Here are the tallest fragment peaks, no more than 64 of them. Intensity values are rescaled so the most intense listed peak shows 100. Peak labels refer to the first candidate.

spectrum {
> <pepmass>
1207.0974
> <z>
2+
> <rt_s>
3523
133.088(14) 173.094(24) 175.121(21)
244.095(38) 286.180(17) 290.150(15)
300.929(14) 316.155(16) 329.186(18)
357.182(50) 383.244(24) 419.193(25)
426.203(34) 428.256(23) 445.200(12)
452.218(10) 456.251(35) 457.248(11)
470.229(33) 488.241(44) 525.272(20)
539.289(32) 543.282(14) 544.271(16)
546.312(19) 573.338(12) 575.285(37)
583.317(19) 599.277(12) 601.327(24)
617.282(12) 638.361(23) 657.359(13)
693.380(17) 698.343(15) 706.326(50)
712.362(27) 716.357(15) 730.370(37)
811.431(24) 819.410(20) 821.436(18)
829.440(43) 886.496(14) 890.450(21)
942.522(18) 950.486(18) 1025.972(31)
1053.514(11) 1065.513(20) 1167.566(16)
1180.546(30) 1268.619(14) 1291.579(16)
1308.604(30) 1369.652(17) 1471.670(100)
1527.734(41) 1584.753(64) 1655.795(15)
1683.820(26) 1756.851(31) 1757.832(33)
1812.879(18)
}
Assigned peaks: b(2) = 173.094, internal QD = 244.095, b(3) = 286.180, internal LSD = 316.155, y(3) = 383.244, internal SDIE = 445.200, b(5)-H2O = 470.229, b(5) = 488.241, y(4) = 546.312, b(6)-H2O = 583.317, b(6) = 601.327, y(5) = 693.380, b(7)-H2O = 712.362, b(7) = 730.370, b(8)-H2O = 811.431, y(7) = 821.436, b(8) = 829.440, b(9) = 942.522, y(8) = 950.486, y(9) = 1065.513, y(10) = 1180.546, y(11)-NH3 = 1291.579, y(11) = 1308.604, y(12) = 1471.670, y(13) = 1584.753, y(14) = 1683.820, y(15) = 1812.879
Sequence: TALSDIEVIYQDDEGAFYHVK
Confidence: 99%
Molecular formula: C109H161N25O37; Calculated monoisotopic mass: 2412.1485 Da; Precursor error: +13.1 ppm; Explained intensity: 49%; Backbone bonds with an ion: 15 of 20; Precursor neutral mass: 2412.180 Da; Order not shown by the fragments: T1-A2, S4-D5, G15-A16, H19-K21

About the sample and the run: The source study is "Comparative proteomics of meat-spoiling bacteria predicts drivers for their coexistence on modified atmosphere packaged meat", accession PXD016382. Recorded for this sample: material: bacterial cells; medium: meat simulation medium; time: exponential growth phase. Digested with trypsin. Setup: Q Exactive HF-X, HCD.